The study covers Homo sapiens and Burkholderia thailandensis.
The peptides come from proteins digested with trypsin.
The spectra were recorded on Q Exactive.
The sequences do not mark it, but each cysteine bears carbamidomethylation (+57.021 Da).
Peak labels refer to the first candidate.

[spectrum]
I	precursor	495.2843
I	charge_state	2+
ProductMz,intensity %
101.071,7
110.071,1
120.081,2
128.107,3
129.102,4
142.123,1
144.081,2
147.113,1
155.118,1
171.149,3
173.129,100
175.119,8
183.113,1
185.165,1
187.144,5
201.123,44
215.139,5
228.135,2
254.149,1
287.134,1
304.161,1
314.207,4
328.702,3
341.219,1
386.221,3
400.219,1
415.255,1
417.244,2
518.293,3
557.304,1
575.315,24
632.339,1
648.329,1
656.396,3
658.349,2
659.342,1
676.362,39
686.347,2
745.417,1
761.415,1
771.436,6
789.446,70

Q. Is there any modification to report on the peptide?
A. No modification to report.

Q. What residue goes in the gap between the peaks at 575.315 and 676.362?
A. Observed difference: 101.047. Matching residue: threonine (T). Residue mass: 101.048.

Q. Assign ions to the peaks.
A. 175.119 y1, 304.161 y2, 417.244 y3, 518.293 y4, 575.315 y5, 676.362 y6, 789.446 y7, 201.123 b2, 314.207 b3, 415.255 b4, 287.134 y2-NH3, 400.219 y3-NH3, 557.304 y5-H2O, 658.349 y6-H2O, 659.342 y6-NH3, 771.436 y7-H2O, 386.221 y7-H2O++, 183.113 b2-H2O, 173.129 a2, 187.144 internal LT-CO, 215.139 internal LT

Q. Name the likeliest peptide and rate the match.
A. TVLTGTLER - near certain

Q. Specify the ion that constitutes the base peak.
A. Peak m/z 173.129 -> a2: the first 2 residues (TV), charge 1+, minus CO.

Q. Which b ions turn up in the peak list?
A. b2, b3 and b4.

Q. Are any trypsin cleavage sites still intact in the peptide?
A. No missed sites.

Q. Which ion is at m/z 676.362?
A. At m/z 676.362 the ion is y6, which denotes the last 6 residues (TGTLER), charge 1+.